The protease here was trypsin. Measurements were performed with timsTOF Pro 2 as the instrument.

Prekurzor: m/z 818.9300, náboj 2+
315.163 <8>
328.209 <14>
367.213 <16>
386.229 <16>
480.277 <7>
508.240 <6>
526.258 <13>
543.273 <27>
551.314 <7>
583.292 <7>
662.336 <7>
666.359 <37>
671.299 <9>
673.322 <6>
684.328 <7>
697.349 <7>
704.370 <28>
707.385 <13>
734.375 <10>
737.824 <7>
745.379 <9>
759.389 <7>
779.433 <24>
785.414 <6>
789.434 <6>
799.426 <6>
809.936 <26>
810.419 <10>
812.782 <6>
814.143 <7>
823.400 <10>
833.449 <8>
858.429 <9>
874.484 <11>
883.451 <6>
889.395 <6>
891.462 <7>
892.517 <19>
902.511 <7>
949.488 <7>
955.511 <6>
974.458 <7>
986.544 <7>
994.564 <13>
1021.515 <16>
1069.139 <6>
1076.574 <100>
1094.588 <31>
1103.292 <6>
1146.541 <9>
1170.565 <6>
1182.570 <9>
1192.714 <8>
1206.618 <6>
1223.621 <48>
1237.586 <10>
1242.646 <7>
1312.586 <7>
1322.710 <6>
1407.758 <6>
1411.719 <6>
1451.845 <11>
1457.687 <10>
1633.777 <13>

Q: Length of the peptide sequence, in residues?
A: 14 residues.

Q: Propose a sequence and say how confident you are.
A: VTNVEW[Oxidation]LLDALYGK 90%

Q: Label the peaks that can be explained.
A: 480.277 y4; 551.314 y5; 779.433 y7; 892.517 y8; 1094.588 y9; 1223.621 y10; 1322.710 y11; 315.163 b3; 543.273 b5; 858.429 b7; 874.484 y8-H2O; 1076.574 y9-H2O; 809.936 precursor-H2O(2+); 810.419 precursor-NH3(2+)